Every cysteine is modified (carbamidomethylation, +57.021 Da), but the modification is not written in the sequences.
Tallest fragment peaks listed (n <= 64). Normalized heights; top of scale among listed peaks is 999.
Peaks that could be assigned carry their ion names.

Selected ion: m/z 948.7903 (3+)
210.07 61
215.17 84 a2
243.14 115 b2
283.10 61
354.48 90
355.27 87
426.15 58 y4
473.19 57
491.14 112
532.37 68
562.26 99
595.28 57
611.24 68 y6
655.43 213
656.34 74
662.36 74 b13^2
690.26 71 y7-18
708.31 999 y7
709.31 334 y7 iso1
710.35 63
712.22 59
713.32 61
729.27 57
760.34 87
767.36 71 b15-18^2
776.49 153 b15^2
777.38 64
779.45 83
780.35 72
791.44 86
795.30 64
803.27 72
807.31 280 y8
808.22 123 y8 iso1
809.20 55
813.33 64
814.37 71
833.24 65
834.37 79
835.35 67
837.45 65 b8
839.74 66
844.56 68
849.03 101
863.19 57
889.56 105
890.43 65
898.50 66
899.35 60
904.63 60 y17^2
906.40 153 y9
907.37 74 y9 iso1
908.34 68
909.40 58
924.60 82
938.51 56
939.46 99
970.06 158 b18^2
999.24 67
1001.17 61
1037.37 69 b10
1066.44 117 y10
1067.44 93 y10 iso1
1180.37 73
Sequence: IEPSSSHVAEGQTLDLNCVVPGQAHAQ
How sure: very high
Chemical formula: C119H190N36O43S
Precursor mass error: -0.6 ppm
Share of listed intensity explained: 49%
Organism: Homo sapiens
Measured neutral mass: 2843.349 Da

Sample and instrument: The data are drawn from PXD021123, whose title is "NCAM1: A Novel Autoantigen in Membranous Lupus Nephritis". Sample: Homo sapiens. Recorded for this sample: material: frozen kidney biopsy tissue; extract: IgG co-immunoprecipitation (protein G beads). Cleavage enzyme: trypsin. Spectra from Orbitrap Fusion Lumos, fragmentation method HCD. Expect fragment mass errors of up to 0.5 m/z.